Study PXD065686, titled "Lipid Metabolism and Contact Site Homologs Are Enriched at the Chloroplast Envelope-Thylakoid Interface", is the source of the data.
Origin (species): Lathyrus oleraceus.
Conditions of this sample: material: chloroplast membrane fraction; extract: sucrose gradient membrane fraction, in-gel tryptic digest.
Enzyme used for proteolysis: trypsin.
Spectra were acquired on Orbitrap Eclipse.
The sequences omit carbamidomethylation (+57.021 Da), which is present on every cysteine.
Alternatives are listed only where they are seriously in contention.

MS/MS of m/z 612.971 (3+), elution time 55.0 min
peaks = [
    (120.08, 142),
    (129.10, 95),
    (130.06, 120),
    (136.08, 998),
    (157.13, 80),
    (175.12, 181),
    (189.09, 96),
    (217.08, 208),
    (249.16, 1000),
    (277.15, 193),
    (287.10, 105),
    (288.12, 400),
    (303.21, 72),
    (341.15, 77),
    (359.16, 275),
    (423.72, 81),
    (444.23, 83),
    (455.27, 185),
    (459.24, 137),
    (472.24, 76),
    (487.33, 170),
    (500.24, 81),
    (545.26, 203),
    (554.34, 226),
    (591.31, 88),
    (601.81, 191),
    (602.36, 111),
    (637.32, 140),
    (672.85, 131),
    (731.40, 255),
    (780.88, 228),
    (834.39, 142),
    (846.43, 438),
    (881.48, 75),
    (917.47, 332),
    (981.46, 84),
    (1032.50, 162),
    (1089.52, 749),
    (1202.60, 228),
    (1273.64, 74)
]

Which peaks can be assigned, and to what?
m/z 175.12: y1
m/z 303.21: y2
m/z 487.33: y4
m/z 602.36: y5
m/z 731.40: y6
m/z 846.43: y7
m/z 423.72: y7^2
m/z 917.47: y8
m/z 459.24: y8^2
m/z 1032.50: y9
m/z 1089.52: y10
m/z 545.26: y10^2
m/z 1202.60: y11
m/z 601.81: y11^2
m/z 1273.64: y12
m/z 637.32: y12^2
m/z 672.85: y13^2
m/z 780.88: y15^2
m/z 277.15: b2
m/z 249.16: a2
m/z 189.09: internal SE-28
m/z 217.08: internal SE
m/z 288.12: internal SEA
m/z 359.16: internal SEAA
m/z 136.08: imm Y

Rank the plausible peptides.
YLSEAALGDAN[+0.9840]EDAIKR (prob. 0.99)

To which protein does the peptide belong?
Ribulose bisphosphate carboxylase/oxygenase activase, chloroplastic (KIW84_053606, A0A9D5AH20, Pisum sativum), residues 508 to 524; it is shared, with other genes numbering 2.

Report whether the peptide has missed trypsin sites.
Yes, 1; the enzyme did not cut after K16.

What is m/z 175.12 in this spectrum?
Ion y1 is the peak at m/z 175.12: the last residue (R), charge 1+.

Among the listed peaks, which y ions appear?
y1, y2, y4, y5, y6, y7, y8, y9, y10, y11, y12, y13 and y15.